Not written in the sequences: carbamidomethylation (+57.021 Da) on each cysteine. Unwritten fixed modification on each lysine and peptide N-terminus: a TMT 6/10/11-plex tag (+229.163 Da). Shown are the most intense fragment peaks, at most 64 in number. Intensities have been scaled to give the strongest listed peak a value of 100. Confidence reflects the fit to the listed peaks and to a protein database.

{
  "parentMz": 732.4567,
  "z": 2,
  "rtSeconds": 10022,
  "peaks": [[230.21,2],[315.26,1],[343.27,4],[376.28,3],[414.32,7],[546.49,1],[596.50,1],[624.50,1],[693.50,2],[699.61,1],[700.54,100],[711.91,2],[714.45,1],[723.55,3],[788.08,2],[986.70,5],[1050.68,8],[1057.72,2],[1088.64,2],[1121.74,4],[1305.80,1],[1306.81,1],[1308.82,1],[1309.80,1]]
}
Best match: LAPIM[+15.9949]FGIK (confidence 99%)
PTMs: oxidation on M5
Theoretical neutral mass: 1462.8987 Da
Intensity explained: 22%
Organism: Homo sapiens
Precursor neutral mass: 1462.899 Da
Order taken from the database: P3-I4, M5-F6, G7-I8
Assigned peaks:
a1: 315.26
b1: 343.27
y1: 376.28
b2: 414.32
y3: 546.49
b4: 624.50
precursor-H2O^2: 723.55
y7: 1050.68
b8: 1088.64
y8: 1121.74

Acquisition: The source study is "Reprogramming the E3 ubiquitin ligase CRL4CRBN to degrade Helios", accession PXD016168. Species sampled: Homo sapiens. Conditions of this sample: run type: fraction series; strain: Jurkat; material: cells; health: T-cell acute lymphoblastic leukemia cell line; time: 4 hours; tmt channels: vehicle (DMSO) x3, ALV1 1 µM, ALV2 1 µM; fraction: 8. Protease for the digest: trypsin. Instrument used: Orbitrap Fusion Lumos. Fragmentation used: CID. Fragments were measured at unit resolution, so match them within 0.5 m/z.